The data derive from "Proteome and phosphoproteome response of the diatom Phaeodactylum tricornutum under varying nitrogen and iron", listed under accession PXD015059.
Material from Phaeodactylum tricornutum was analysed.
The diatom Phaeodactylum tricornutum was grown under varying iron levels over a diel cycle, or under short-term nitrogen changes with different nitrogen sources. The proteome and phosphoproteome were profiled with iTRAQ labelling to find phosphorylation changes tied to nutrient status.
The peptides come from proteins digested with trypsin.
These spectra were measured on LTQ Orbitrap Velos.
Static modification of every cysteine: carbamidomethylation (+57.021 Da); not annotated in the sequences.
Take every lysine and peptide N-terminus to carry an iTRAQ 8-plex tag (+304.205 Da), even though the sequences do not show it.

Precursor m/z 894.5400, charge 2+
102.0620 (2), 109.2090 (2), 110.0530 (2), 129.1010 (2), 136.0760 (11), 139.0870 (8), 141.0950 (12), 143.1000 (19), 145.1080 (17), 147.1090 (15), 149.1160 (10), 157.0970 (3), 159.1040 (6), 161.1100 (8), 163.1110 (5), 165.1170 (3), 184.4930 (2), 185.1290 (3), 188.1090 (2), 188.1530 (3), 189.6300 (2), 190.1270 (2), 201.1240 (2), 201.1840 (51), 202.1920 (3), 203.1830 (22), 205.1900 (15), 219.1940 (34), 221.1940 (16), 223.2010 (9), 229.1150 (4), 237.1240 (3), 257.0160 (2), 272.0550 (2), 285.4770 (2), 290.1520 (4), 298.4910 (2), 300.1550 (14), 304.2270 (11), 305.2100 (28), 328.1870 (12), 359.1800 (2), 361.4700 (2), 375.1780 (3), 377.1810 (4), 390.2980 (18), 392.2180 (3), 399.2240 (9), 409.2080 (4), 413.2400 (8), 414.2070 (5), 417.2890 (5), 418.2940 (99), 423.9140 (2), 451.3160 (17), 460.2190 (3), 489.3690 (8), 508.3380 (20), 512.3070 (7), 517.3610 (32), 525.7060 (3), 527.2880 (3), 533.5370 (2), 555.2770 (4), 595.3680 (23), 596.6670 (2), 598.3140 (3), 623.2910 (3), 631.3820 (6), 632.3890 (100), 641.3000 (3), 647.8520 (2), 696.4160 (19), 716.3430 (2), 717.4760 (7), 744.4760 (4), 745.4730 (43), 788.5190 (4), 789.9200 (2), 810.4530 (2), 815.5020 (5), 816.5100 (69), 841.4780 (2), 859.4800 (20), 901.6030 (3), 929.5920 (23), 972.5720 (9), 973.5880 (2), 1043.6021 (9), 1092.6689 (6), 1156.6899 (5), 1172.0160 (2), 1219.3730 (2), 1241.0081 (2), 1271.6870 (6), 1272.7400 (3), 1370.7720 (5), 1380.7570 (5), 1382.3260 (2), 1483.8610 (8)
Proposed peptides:
1) LVDLAIYTSGK | 99%
Elemental formula: C68[13C]14H138N18[15N]2O23 | Calculated mass: 1787.0654 Da | Share of listed intensity explained: 59% | Cleavages seen: 10 of 10 | Source protein: Glyceraldehyde-3-phosphate dehydrogenase (GapC2, Q9M7R3) | Protein positions: 324-334 | Protein's organism: Phaeodactylum tricornutum | Residues whose order the peaks leave open: none
Assignments: y1 = 451.32, y2 = 508.34, y3 = 595.37, y4 = 696.42, y5 = 859.48, y6 = 972.57, y7 = 1043.60, y8 = 1156.69, y10 = 1370.77, b1 = 418.29, b2 = 517.36, b3 = 632.39, b4 = 745.47, b5 = 816.51, b6 = 929.59, a1 = 390.30, a2 = 489.37, a4 = 717.48, a5 = 788.52, a6 = 901.60, internal LA = 185.13, internal DL-28 = 201.12, internal DL = 229.12, internal DLA = 300.16, internal VDL = 328.19, internal VDLA = 399.22, internal DLAI = 413.24, Y immonium = 136.08, whole tag = 305.21